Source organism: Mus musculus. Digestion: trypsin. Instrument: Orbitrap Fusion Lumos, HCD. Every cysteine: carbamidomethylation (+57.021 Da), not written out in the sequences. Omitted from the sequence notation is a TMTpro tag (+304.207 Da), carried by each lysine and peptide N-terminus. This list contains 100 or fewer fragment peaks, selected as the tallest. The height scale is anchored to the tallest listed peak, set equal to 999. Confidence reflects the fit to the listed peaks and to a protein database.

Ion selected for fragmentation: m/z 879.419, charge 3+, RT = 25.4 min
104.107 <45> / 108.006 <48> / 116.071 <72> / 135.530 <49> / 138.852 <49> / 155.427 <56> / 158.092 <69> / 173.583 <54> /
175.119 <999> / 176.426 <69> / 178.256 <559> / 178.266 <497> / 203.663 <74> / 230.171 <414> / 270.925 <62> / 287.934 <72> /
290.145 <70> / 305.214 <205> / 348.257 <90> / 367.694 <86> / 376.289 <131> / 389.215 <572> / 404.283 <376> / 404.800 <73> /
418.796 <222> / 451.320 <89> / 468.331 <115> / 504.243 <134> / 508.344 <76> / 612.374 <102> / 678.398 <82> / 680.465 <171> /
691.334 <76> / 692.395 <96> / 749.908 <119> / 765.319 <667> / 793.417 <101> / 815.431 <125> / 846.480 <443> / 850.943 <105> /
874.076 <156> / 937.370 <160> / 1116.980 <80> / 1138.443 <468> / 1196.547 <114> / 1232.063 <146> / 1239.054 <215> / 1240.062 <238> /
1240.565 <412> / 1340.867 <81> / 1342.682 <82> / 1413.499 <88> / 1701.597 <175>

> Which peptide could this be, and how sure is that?
VKVCQCDSNGDCTDVDR
Confidence in the match: almost certain

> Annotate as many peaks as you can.
175.119 [y1+], 290.145 [y2+], 389.215 [y3+], 504.243 [y4+], 765.319 [y6+], 937.370 [y8+], 1138.443 [y10+], 1413.499 [y12+], 1701.597 [y14+], 1116.980 [y16++], 404.283 [b1+], 418.796 [b2++], 468.331 [b3++], 612.374 [b5++], 692.395 [b6++], 749.908 [b7++], 793.417 [b8++], 158.092 [y1-NH3+], 376.289 [a1+], 305.214 [cleaved tag]

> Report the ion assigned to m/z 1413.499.
The m/z 1413.499 peak is y12+, meaning the last 12 residues (CDSNGDCTDVDR), charge 1+.

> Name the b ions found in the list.
b1, b2, b3, b5, b6, b7 and b8.